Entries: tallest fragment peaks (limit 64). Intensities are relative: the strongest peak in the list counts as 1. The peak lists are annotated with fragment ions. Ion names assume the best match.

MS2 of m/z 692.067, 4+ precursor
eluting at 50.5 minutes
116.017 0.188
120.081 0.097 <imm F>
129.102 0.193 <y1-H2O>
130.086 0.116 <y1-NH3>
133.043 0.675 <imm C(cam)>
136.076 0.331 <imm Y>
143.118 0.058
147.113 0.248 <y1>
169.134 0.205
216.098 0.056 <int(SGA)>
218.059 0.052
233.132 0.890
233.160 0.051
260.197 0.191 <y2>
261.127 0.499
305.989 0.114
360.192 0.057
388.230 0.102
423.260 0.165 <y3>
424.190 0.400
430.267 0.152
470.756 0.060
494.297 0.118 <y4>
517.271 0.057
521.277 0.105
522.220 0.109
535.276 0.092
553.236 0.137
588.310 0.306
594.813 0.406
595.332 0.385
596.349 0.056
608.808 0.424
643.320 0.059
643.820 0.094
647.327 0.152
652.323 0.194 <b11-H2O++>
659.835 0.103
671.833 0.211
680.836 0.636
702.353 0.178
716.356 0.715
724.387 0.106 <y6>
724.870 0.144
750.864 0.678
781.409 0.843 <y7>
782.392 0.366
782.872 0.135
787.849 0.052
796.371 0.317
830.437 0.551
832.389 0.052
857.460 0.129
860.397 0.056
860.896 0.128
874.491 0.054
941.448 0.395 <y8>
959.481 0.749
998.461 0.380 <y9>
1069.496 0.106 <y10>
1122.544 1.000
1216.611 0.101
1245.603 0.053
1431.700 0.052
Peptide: GSQFRQPLMEFSGAC(+57.02)AGC(+57.02)GETAYIK
Assignment confidence: strong
Molecular formula: C118H181N33O38S3; Theoretical neutral mass: 2764.2407 Da; Cleavages seen: 9 of 24; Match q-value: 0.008; From protein: Pyruvate:ferredoxin oxidoreductase (pfo, Q183B6); Precursor neutral mass: 2764.239 Da; Order taken from the database: G1-C15, E20-T21
Another precursor seems to contribute: M(+15.99)LYEIEAENVR, 2+, precursor 691.83. Ions: 261.127 (b2), 388.230 (y3), 424.190 (b3), 517.271 (y4), 553.236 (b4), 588.310 (y5), 830.437 (y7), 959.481 (y8), 1122.544 (y9)

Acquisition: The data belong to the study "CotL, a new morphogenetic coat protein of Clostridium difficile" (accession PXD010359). The sample comes from Clostridioides difficile 630. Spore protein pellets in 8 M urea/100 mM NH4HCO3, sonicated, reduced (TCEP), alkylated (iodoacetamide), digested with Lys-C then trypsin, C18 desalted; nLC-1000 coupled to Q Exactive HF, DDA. Experimental condition: strain: 630; material: spores; extract: total spore proteins, urea 8 M. Proteins were digested with trypsin. Acquisition details: instrument Q Exactive HF, fragmentation HCD.